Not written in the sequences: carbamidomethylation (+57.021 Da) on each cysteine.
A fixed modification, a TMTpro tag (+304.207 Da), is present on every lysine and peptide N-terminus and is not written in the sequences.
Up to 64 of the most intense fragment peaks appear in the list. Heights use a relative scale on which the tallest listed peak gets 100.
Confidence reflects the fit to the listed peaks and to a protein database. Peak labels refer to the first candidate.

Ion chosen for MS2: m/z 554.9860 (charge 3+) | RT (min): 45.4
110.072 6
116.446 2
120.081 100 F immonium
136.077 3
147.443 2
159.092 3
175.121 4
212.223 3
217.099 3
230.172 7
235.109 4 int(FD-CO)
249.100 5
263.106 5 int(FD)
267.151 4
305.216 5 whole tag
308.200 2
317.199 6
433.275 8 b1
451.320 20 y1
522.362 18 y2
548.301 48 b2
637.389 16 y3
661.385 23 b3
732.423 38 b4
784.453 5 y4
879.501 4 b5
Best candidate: QDIAFFDAK
Conf.: very high, 99%
Competing matches: none found
Mods: only the fixed ones | Molecular formula: C65[13C]14H121N13[15N]4O21 | Calculated mass: 1661.9274 Da | Share of listed intensity explained: 85% | Bond coverage: 8 of 8 | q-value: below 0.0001 | Species: Mus musculus | Neutral mass: 1661.936 Da

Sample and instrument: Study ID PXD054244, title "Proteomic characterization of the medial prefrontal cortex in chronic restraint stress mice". Organism: Mus musculus. Recorded for this sample: material: medial prefrontal cortex. Proteins were proteolysed with trypsin. For these measurements the instrument was Orbitrap Fusion Lumos.